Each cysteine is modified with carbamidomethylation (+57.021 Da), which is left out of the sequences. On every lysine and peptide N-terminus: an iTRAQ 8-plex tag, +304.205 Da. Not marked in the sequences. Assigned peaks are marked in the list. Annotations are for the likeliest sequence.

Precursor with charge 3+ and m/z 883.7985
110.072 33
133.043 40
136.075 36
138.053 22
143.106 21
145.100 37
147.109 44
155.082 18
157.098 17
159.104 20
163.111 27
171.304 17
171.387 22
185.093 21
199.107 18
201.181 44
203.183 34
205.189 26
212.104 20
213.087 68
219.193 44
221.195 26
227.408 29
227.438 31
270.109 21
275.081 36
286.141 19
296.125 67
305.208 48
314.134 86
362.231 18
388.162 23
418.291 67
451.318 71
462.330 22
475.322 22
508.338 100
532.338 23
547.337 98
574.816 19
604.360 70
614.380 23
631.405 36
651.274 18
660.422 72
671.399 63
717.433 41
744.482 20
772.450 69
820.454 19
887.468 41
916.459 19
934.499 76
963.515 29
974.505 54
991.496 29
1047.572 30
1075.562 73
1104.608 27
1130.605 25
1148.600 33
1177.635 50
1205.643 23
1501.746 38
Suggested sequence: unassigned
Neutral mass: 2648.374 Da

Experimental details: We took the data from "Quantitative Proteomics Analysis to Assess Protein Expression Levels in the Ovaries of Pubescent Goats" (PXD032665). The biological material was derived from Capra hircus. Conditions of this sample: strain: Anhui white goat; material: ovary; itraq mix: prepubertal and pubertal ovaries. Protein digestion was performed with trypsin. The data come from Q Exactive HF.